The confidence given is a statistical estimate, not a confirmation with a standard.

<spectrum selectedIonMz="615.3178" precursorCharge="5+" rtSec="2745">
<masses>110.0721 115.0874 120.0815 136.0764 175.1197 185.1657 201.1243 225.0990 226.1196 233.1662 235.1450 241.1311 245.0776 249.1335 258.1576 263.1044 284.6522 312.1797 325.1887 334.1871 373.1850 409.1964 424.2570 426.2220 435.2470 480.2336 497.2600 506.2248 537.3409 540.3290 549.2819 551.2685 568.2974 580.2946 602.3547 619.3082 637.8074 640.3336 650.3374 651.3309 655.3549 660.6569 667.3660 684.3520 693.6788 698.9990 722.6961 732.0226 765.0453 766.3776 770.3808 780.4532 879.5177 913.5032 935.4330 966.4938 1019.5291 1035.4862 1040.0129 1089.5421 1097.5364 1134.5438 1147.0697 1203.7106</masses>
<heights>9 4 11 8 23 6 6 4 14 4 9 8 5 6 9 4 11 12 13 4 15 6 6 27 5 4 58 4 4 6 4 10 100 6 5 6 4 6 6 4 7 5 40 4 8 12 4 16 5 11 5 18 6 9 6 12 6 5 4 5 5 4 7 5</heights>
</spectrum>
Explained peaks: 175.1197 = y1 +R; 312.1797 = y2 +H; 426.2220 = y3 +N; 497.2600 = y4 +A; 249.1335 = y4^2; 568.2974 = y5 +A; 284.6522 = y5^2; 667.3660 = y6 +V; 334.1871 = y6^2; 780.4532 = y7 +L; 879.5177 = y8 +V; 1203.7106 = y11 +PQV; 602.3547 = y11^2; 373.1850 = b3 +N(deam)TR; 655.3549 = b6 +PGK; 770.3808 = b7 +D; 580.2946 = b10^2 +ELF; 637.8074 = b11^2 +D; 935.4330 = b16^2; 698.9990 = b18^3 +PQ; 1097.5364 = b19^2 +V; 732.0226 = b19^3; 1147.0697 = b20^2 +V; 765.0453 = b20^3; 409.1964 = y3-NH3; 480.2336 = y4-NH3; 551.2685 = y5-NH3; 650.3374 = y6-NH3; 225.0990 = internal SH; 226.1196 = internal PQ; 245.0776 = internal DE; 258.1576 = internal TR; 263.1044 = internal FD; 325.1887 = internal PQV; 424.2570 = internal PQVV; 537.3409 = internal PQVVL; 640.3336 = internal PGKDEL; 110.0721 = immonium H; 120.0815 = immonium F
Putative peptide: N(deam)TRPGKDELFDLEESHPQVVLVAANHR (confidence 99%)
Formula: C133H210N40O44 | Calculated mass: 3071.5425 Da | Observed mass: 3071.553 Da

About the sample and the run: The biological material was derived from Homo sapiens. The enzyme used for digestion was trypsin. Precursors were fragmented using HCD.